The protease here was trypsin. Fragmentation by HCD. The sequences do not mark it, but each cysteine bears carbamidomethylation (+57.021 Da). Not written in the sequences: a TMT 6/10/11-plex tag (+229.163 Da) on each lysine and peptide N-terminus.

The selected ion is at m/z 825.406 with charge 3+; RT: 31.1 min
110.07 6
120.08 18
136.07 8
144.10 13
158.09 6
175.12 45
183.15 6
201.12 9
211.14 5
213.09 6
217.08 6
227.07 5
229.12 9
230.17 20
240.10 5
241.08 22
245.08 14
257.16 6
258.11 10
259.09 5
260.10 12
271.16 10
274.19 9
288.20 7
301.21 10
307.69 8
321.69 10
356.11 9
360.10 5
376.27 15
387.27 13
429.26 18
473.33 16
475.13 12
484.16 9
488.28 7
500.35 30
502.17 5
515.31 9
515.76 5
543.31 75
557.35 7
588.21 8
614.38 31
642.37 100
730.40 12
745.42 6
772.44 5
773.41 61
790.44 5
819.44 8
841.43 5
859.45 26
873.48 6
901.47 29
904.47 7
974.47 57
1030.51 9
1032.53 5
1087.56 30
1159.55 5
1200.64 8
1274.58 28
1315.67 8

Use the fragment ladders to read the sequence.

The precursor is at m/z 825.406, its charge is 3+, and its neutral mass is 2473.196 Da.

y ions in order from the C-terminus, measured from water plus a proton (19.018):
y1 175.12: +156.10 = R
y2 274.19: +99.07 = V
y3 387.27: +113.08 = L/I
y4 500.35: +113.08 = L/I
y6 730.40: +230.05 = tentatively D + D
y7 859.45: +129.05 = E
y8 974.47: +115.02 = D
y9 1087.56: +113.09 = L/I
y10 1200.64: +113.08 = L/I
y11 1315.67: +115.03 = D
From the last y ion to the intact peptide (MH+): 1158.53 = an unread stretch

b ions, from the N-terminus, starting at a proton (1.007):
b1 301.21: +300.20 = A with the terminal +229.16
b2 429.26: +128.05 = Q
b3 543.31: +114.05 = N
b4 642.37: +99.06 = V
b5 773.41: +131.04 = M
b6 901.47: +128.06 = Q
b7 1030.51: +129.04 = E
b8 1159.55: +129.04 = E
b9 1274.58: +115.03 = D

The steps fix AQNVMQEEDLLDE[230.05 Da]LLVR, where a mass stands for residues that they leave open. Each L may be isoleucine.

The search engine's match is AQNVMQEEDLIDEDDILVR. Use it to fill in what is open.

230.05 Da is DD, whose residues add up to 230.054.
The whole peptide comes to 2473.221 Da, against 2473.196 measured.

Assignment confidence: very strong, 99%
Peak identities:
- y1-NH3, 158.09
- y1, 175.12
- int. DL-CO, 201.12
- int. ED-CO, 217.08
- int. ED-H2O, 227.07
- int. DL, 229.12
- intact tag, 230.17
- int. QE-H2O, 240.10
- int. EE-H2O, 241.08
- int. ED, 245.08
- y2-NH3, 257.16
- int. QE, 258.11
- int. EE, 259.09
- int. MQ, 260.10
- y2, 274.19
- b1, 301.21
- int. DED, 360.10
- y3, 387.27
- b2, 429.26
- int. DEDD, 475.13
- y4, 500.35
- int. QEED, 502.17
- a3, 515.31
- b3, 543.31
- a4, 614.38
- b4, 642.37
- y6, 730.40
- a5, 745.42
- b5, 773.41
- y7-H2O, 841.43
- y7, 859.45
- a6, 873.48
- b6, 901.47
- y8, 974.47
- b7, 1030.51
- y9, 1087.56
- b8, 1159.55
- y10, 1200.64
- b9, 1274.58
- y11, 1315.67